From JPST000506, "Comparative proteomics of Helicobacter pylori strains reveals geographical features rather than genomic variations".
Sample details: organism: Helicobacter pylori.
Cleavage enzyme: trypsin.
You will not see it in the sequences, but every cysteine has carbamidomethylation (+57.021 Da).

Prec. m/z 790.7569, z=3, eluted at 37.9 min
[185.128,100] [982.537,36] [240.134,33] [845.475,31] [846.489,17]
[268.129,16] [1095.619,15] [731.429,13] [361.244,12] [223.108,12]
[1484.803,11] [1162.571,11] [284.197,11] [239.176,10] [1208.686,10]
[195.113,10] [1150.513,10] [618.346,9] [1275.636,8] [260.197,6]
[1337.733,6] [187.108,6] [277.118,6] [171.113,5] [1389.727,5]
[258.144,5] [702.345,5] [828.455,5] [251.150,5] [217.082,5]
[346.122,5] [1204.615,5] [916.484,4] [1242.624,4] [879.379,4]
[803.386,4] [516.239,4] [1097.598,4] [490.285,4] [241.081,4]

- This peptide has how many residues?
  It contains 20 residues.

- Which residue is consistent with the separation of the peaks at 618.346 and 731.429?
  For a gap of 113.083, the match is leucine or isoleucine (L/I), with residue mass 113.084.

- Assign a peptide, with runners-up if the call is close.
  IAVSEEEKFEIIHNLQETLK (firm)

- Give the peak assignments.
  b2 185.128, y8 982.537, EK-H2O internal 240.134, y7 845.475, y9 1095.619, y6 731.429, y3 361.244, y12 1484.803, b10 1162.571, b3 284.197, y10 1208.686, y5 618.346, b11 1275.636, y2 260.197, y11 1337.733, VS internal 187.108, FE internal 277.118, AV internal 171.113, EK internal 258.144, y7-NH3 828.455, IH internal 251.150, SE internal 217.082, SEE internal 346.122, y4 490.285

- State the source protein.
  Phosphomannomutase/phosphoglucomutase (C2842_06615, A0AAC8SBC3, Helicobacter pylori), residues 376 to 395; it is shared, with other genes numbering 2.